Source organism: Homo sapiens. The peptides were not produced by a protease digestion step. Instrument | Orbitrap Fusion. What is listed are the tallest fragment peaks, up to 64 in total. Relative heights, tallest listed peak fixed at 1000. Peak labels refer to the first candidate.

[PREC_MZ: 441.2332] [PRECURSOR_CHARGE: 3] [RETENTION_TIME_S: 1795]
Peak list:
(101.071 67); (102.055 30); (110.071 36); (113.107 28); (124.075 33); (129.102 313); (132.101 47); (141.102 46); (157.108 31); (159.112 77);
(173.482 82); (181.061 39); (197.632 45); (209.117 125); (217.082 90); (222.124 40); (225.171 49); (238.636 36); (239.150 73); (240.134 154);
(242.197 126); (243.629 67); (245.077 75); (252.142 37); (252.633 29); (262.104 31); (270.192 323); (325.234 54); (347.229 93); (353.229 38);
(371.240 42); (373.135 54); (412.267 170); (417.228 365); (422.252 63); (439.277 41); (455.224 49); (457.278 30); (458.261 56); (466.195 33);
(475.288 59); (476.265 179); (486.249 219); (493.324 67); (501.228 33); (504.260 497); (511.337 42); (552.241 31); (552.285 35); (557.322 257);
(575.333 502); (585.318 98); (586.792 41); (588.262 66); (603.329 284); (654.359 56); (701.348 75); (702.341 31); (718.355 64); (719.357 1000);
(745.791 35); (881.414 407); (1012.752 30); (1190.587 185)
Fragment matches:
132.101 y1
347.229 y3
475.288 y4
719.357 y6
270.192 b2
417.228 b3
209.117 b3^2
504.260 b4
252.633 b4^2
603.329 b5
718.355 b6
552.285 b9^2
1190.587 b10
457.278 y4-H2O
458.261 y4-NH3
701.348 y6-H2O
353.229 b3-CH4SO
486.249 b4-H2O
243.629 b4-H2O^2
585.318 b5-H2O
654.359 b6-CH4SO
586.792 b10-H2O^2
242.197 a2
476.265 a4
575.333 a5
217.082 internal DE-CO
245.077 internal DE
373.135 internal DEQ
501.228 internal DEQK
101.071 imm. Q
102.055 imm. E
Ranking:
#1 RIM[Oxidation]SVDEQKSL	0.99
Modified residues: oxidation on M3
Molecular formula: C54H96N16O20S
Precursor mass error: +5.3 ppm
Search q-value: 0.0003
Measured neutral mass: 1320.678 Da